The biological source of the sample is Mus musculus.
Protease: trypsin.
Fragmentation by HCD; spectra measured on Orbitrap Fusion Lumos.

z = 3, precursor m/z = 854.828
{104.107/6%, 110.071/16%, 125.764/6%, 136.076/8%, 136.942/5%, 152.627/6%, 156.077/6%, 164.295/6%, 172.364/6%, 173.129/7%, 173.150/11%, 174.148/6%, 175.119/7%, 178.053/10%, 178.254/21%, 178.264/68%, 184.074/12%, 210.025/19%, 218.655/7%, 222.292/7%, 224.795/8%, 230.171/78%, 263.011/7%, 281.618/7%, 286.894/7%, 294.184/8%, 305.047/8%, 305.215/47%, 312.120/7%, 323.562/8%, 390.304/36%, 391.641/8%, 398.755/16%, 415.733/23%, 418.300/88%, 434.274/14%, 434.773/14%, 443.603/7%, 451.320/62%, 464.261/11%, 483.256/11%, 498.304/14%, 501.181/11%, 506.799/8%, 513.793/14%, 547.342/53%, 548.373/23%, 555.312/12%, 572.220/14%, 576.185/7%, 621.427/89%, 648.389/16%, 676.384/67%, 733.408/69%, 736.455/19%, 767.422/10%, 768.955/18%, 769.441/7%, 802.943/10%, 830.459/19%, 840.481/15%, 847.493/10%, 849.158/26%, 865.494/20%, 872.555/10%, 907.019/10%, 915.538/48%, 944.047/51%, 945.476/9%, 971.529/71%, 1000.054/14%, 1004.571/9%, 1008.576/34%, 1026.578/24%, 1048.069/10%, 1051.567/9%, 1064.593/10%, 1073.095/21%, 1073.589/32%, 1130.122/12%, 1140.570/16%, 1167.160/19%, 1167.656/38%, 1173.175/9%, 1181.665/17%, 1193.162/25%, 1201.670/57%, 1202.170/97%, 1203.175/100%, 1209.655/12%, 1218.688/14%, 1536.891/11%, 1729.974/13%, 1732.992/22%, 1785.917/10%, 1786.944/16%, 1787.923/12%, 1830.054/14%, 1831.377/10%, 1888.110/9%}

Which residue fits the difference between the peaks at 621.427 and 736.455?
Between the peaks lies a gap of 115.028, matching aspartate (D), for which the residue mass is 115.027.

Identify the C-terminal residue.
K, lysine.

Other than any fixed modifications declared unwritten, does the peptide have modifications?
Yes. Reportable: a TMTpro tag on the N-terminus and a TMTpro tag on K18.

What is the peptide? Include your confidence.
{"[TMTpro]-LEEGPPVTTVLTREDGLK[TMTpro]": "99%"}

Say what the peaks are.
PPV internal (294.184) | tag ion (305.215) | a1 (390.304) | b1 (418.300) | y1 (451.320) | b2 (547.342) | y3 (621.427) | a3 (648.389) | b3 (676.384) | b4 (733.408) | y4 (736.455) | y11++ (768.955) | b5 (830.459) | b13-H2O++ (840.481) | y5-H2O (847.493) | p-NH3+++ (849.158) | y5 (865.494) | y14-NH3++ (907.019) | y14++ (915.538) | y15++ (944.047) | b15++ (971.529) | y6-NH3 (1004.571) | y16++ (1008.576) | b7 (1026.578) | b17-NH3++ (1048.069) | y17++ (1073.095) | y17++ 13C (1073.589) | y8-NH3 (1218.688) | y11 (1536.891) | y14 (1830.054)